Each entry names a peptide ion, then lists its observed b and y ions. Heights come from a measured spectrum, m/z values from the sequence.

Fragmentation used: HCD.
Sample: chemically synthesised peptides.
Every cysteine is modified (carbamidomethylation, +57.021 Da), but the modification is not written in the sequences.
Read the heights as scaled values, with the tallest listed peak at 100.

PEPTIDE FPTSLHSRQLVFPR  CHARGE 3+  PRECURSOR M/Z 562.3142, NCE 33
m/z=175.119; int=8; ann=y1,
m/z=245.128; int=7; ann=b2,
m/z=272.172; int=2; ann=y2,
m/z=346.176; int=2; ann=b3,
m/z=419.240; int=3; ann=y3,
m/z=458.280; int=1; ann=y7++,
m/z=463.746; int=1; ann=b8++,
m/z=501.796; int=11; ann=y8++,
m/z=518.309; int=5; ann=y4,
m/z=570.325; int=19; ann=y9++,
m/z=584.317; int=1; ann=b10++,
m/z=626.867; int=11; ann=y10++,
m/z=670.383; int=50; ann=y11++,
m/z=683.351; int=2; ann=b6,
m/z=707.385; int=1; ann=b12++,
m/z=720.907; int=100; ann=y12++,
m/z=759.451; int=3; ann=y6,
m/z=769.434; int=44; ann=y13++

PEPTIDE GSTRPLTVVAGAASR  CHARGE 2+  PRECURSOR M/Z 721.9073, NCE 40
m/z=145.061; int=6; ann=b2,
m/z=175.119; int=53; ann=y1,
m/z=246.108; int=1; ann=b3,
m/z=262.151; int=7; ann=y2,
m/z=333.188; int=6; ann=y3,
m/z=357.201; int=4; ann=b7++,
m/z=402.210; int=49; ann=b4,
m/z=404.225; int=5; ann=y4,
m/z=406.735; int=9; ann=b8++,
m/z=456.269; int=7; ann=b9++,
m/z=461.247; int=15; ann=y5,
m/z=491.788; int=5; ann=b10++,
m/z=520.298; int=5; ann=b11++,
m/z=521.306; int=4; ann=y11++,
m/z=532.284; int=23; ann=y6,
m/z=591.336; int=5; ann=b13++,
m/z=599.357; int=4; ann=y12++,
m/z=612.346; int=3; ann=b6,
m/z=631.352; int=27; ann=y7,
m/z=649.881; int=4; ann=y13++,
m/z=693.397; int=1; ann=y14++,
m/z=713.394; int=29; ann=b7,
m/z=730.421; int=20; ann=y8,
m/z=812.462; int=26; ann=b8,
m/z=831.468; int=31; ann=y9,
m/z=911.531; int=11; ann=b9,
m/z=944.552; int=13; ann=y10,
m/z=982.568; int=5; ann=b10,
m/z=1039.589; int=11; ann=b11,
m/z=1041.605; int=100; ann=y11,
m/z=1110.627; int=7; ann=b12,
m/z=1181.664; int=5; ann=b13,
m/z=1268.696; int=3; ann=b14

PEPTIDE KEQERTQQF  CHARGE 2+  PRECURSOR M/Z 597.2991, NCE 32
m/z=166.086; int=11; ann=y1,
m/z=450.730; int=15; ann=b7++,
m/z=514.760; int=39; ann=b8++,
m/z=515.246; int=30; ann=b4,
m/z=808.395; int=38; ann=y6,
m/z=900.453; int=40; ann=b7,
m/z=936.453; int=77; ann=y7,
m/z=1065.496; int=100; ann=y8

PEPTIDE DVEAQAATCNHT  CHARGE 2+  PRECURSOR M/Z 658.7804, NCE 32
m/z=120.066; int=2; ann=y1,
m/z=215.103; int=95; ann=b2,
m/z=257.124; int=21; ann=y2,
m/z=344.145; int=71; ann=b3,
m/z=371.167; int=16; ann=y3,
m/z=415.182; int=31; ann=b4,
m/z=531.198; int=27; ann=y4,
m/z=543.241; int=7; ann=b5,
m/z=614.278; int=11; ann=b6,
m/z=632.246; int=57; ann=y5,
m/z=703.283; int=68; ann=y6,
m/z=774.320; int=100; ann=y7,
m/z=902.378; int=30; ann=y8,
m/z=973.416; int=54; ann=y9,
m/z=1102.458; int=27; ann=y10

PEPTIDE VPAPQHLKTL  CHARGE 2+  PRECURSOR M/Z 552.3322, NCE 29
m/z=132.102; int=11; ann=y1,
m/z=197.128; int=33; ann=b2,
m/z=233.150; int=22; ann=y2,
m/z=268.166; int=16; ann=b3,
m/z=361.245; int=9; ann=y3,
m/z=418.753; int=30; ann=y7++,
m/z=436.261; int=27; ann=b8++,
m/z=454.272; int=11; ann=y8++,
m/z=474.329; int=5; ann=y4,
m/z=486.785; int=27; ann=b9++,
m/z=502.798; int=100; ann=y9++,
m/z=611.388; int=9; ann=y5,
m/z=630.336; int=6; ann=b6,
m/z=743.420; int=15; ann=b7,
m/z=836.499; int=47; ann=y7,
m/z=871.515; int=17; ann=b8,
m/z=907.536; int=31; ann=y8,
m/z=1004.589; int=15; ann=y9

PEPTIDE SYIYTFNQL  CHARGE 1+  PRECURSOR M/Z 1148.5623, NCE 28
m/z=251.103; int=53; ann=b2,
m/z=260.160; int=32; ann=y2,
m/z=364.187; int=100; ann=b3,
m/z=374.203; int=40; ann=y3,
m/z=521.272; int=23; ann=y4,
m/z=527.250; int=29; ann=b4,
m/z=622.320; int=25; ann=y5,
m/z=628.298; int=40; ann=b5,
m/z=775.366; int=16; ann=b6,
m/z=785.383; int=26; ann=y6,
m/z=889.409; int=15; ann=b7,
m/z=898.467; int=5; ann=y7,
m/z=1017.468; int=29; ann=b8

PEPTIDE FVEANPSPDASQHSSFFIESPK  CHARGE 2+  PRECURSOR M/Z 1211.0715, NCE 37
m/z=147.113; int=29; ann=y1,
m/z=244.166; int=100; ann=y2,
m/z=247.144; int=84; ann=b2,
m/z=331.198; int=73; ann=y3,
m/z=376.187; int=52; ann=b3,
m/z=447.224; int=19; ann=b4,
m/z=460.240; int=21; ann=y4,
m/z=561.267; int=16; ann=b5,
m/z=573.324; int=17; ann=y5,
m/z=720.393; int=17; ann=y6,
m/z=838.899; int=19; ann=y15++,
m/z=867.461; int=13; ann=y7,
m/z=882.415; int=6; ann=y16++,
m/z=954.493; int=17; ann=y8,
m/z=957.431; int=16; ann=b9,
m/z=1041.525; int=20; ann=y9,
m/z=1178.584; int=24; ann=y10,
m/z=1464.712; int=11; ann=y13,
m/z=1676.792; int=15; ann=y15,
m/z=1860.876; int=8; ann=y17

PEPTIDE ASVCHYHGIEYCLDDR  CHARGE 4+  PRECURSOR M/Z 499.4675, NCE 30
m/z=159.076; int=3; ann=b2,
m/z=175.119; int=24; ann=y1,
m/z=203.090; int=1; ann=y3++,
m/z=258.145; int=1; ann=b3,
m/z=259.632; int=3; ann=y4++,
m/z=290.146; int=66; ann=y2,
m/z=339.647; int=3; ann=y5++,
m/z=405.173; int=83; ann=y3,
m/z=421.179; int=2; ann=y6++,
m/z=428.182; int=4; ann=b7++,
m/z=456.693; int=22; ann=b8++,
m/z=513.235; int=18; ann=b9++,
m/z=518.257; int=65; ann=y4,
m/z=542.242; int=4; ann=y8++,
m/z=555.234; int=3; ann=b5,
m/z=569.241; int=4; ann=b14+++,
m/z=577.756; int=100; ann=b10++,
m/z=659.288; int=38; ann=b11++,
m/z=678.288; int=14; ann=y5,
m/z=718.298; int=3; ann=b6,
m/z=739.303; int=6; ann=b12++,
m/z=841.351; int=4; ann=y6,
m/z=855.357; int=5; ann=b7,
m/z=912.378; int=6; ann=b8,
m/z=1025.462; int=4; ann=b9,
m/z=1154.505; int=6; ann=b10,
m/z=1317.568; int=1; ann=b11

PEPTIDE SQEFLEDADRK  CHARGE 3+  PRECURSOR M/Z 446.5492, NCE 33
m/z=147.113; int=5; ann=y1,
m/z=152.111; int=11; ann=y2++,
m/z=209.624; int=1; ann=y3++,
m/z=216.098; int=57; ann=b2,
m/z=245.143; int=18; ann=y4++,
m/z=302.656; int=11; ann=y5++,
m/z=303.214; int=43; ann=y2,
m/z=345.140; int=20; ann=b3,
m/z=367.177; int=12; ann=y6++,
m/z=418.241; int=22; ann=y3,
m/z=423.719; int=31; ann=y7++,
m/z=489.278; int=59; ann=y4,
m/z=492.209; int=7; ann=b4,
m/z=497.254; int=21; ann=y8++,
m/z=561.775; int=9; ann=y9++,
m/z=604.305; int=99; ann=y5,
m/z=625.804; int=1; ann=y10++,
m/z=733.348; int=100; ann=y6,
m/z=846.432; int=42; ann=y7,
m/z=993.500; int=4; ann=y8

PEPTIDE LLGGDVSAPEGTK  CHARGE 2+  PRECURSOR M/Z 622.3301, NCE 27
m/z=147.113; int=10; ann=y1,
m/z=227.175; int=37; ann=b2,
m/z=456.245; int=7; ann=b5,
m/z=531.277; int=18; ann=y5,
m/z=555.314; int=6; ann=b6,
m/z=565.788; int=17; ann=y12++,
m/z=689.346; int=31; ann=y7,
m/z=713.383; int=5; ann=b8,
m/z=788.415; int=12; ann=y8,
m/z=903.442; int=10; ann=y9,
m/z=960.463; int=8; ann=y10,
m/z=1017.485; int=100; ann=y11